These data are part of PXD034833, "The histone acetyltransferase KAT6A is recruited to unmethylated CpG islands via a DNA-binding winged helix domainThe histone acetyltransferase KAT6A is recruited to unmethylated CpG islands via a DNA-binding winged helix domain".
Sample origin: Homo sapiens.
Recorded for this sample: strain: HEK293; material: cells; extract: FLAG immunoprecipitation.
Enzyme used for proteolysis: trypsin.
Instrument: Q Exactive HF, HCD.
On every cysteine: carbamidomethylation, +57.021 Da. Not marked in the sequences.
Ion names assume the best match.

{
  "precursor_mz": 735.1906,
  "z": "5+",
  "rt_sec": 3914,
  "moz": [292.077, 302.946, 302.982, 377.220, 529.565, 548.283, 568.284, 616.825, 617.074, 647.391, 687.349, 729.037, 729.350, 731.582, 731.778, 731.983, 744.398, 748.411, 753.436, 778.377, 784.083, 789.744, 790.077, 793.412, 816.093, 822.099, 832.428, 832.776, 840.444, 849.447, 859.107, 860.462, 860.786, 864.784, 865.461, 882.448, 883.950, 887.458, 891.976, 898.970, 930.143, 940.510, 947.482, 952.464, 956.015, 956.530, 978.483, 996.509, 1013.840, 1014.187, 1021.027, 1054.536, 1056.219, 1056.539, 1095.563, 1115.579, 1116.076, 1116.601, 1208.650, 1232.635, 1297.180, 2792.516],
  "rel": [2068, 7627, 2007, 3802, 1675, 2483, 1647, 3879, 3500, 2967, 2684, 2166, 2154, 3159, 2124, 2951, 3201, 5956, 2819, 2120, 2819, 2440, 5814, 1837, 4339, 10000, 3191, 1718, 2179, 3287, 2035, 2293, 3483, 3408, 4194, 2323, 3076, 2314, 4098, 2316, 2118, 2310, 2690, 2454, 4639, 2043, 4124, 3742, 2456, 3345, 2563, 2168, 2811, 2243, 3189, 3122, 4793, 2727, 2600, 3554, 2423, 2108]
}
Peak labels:
753.44: y6
377.22: y6++
647.39: y11++
748.41: y13++ +SD
1115.58: y19++
789.74: y20+++ +H
1232.64: y21++ +P
822.10: y21+++
996.51: b10
1095.56: b11 +V
548.28: b11++
1208.65: b12 +L
882.45: b17++
1056.54: y18-NH3++
978.48: b10-H2O
731.58: precursor-H2O^5
731.78: precursor-NH3^5
731.98: precursor-NH3^5 iso1
790.08: y20+++ iso1
1116.08: y19++ iso1
Best candidate: KTLSGFSSTSVLPHTGYIYHSDIVQSLPPDLRR 90%
PTMs: none; Elemental formula: C165H259N45O50; Monoisotopic mass: 3670.9107 Da; Precursor error: +1.6 ppm; Intensity explained: 39%; Bonds covered: 9 of 32; Source protein: U4/U6 small nuclear ribonucleoprotein Prp31 (PRPF31, Q8WWY3); Residues: 257-289; Protein's organism: Homo sapiens; Observed mass: 3670.917 Da; Residues the ladder does not order: K1-S10, T15-Y17, I18-H20, S21-D22, I23-L27, P28-R33